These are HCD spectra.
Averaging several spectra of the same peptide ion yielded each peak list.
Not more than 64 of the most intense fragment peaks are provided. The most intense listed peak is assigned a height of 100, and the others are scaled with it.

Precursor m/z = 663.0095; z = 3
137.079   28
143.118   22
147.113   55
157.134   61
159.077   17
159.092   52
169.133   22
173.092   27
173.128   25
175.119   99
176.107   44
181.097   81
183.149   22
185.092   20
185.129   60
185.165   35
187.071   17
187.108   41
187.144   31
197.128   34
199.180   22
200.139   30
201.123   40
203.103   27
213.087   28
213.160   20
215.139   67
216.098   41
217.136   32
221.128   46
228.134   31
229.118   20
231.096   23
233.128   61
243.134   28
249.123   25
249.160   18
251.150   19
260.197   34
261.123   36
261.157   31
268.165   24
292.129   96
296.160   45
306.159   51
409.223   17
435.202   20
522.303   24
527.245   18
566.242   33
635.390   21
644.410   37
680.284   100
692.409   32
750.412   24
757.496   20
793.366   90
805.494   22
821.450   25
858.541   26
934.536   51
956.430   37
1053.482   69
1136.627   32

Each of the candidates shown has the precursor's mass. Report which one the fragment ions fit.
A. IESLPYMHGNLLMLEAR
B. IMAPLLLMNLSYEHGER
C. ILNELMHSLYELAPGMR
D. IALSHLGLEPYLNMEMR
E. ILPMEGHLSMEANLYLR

Choice D, IALSHLGLEPYLNMEMR. Counting the matched b and y ions gives 2 for A, 2 for B, 2 for C, 15 for D and 1 for E.

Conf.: very high, 99%
Peak labels: 175.119 is y1+, 306.159 is y2+, 435.202 is y3+, 566.242 is y4+, 680.284 is y5+, 793.366 is y6+, 956.430 is y7+, 1053.482 is y8+, 527.245 is y8++, 185.129 is b2+, 522.303 is b5+, 635.390 is b6+, 692.409 is b7+, 805.494 is b8+, 934.536 is b9+, 157.134 is a2+, 409.223 is int ALSH